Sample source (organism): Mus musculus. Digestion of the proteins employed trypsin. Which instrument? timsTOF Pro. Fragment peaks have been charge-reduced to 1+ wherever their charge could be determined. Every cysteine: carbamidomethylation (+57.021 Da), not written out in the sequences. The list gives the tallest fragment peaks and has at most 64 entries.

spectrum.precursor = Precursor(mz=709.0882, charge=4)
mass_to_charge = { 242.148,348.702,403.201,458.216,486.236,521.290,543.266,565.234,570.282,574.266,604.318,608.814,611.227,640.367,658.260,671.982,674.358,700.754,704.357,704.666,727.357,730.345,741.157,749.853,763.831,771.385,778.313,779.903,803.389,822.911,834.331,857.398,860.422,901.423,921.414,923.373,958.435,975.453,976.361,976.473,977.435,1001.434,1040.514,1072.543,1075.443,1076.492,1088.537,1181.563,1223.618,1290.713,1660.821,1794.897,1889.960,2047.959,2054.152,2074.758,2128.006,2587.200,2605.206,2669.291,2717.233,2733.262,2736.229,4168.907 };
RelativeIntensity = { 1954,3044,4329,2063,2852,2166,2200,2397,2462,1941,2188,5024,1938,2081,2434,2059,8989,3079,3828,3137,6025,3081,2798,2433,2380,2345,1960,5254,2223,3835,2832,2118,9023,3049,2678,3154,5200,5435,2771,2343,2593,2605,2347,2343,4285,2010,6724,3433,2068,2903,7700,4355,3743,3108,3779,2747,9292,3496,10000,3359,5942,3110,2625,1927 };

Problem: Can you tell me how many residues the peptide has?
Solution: A total of 25 residues.

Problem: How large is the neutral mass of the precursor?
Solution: 2832.324 Da, obtained as 4 × (m/z − 1.00728).

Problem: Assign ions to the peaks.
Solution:
| m/z | ion |
|---|---|
| 403.201 | y3 +NNR |
| 674.358 | y6 +ASI |
| 803.389 | y7 +E |
| 860.422 | y8 +G |
| 975.453 | y9 +D |
| 1088.537 | y10 +L |
| 608.814 | y11^2+ +K |
| 779.903 | y14^2+ +EVN |
| 2047.959 | y18 |
| 1181.563 | y21^2+ +EGK |
| 2605.206 | y23 +NE |
| 658.260 | b6 |
| 1075.443 | b9 +KCE |
| 958.435 | y9-NH3 |
| 771.385 | y14-NH3^2+ |
| 2587.200 | y23-H2O |
| 2717.233 | y24-NH3 |

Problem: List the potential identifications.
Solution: VENEEGKCEVTEVNKLDGEASINNR, probability 99%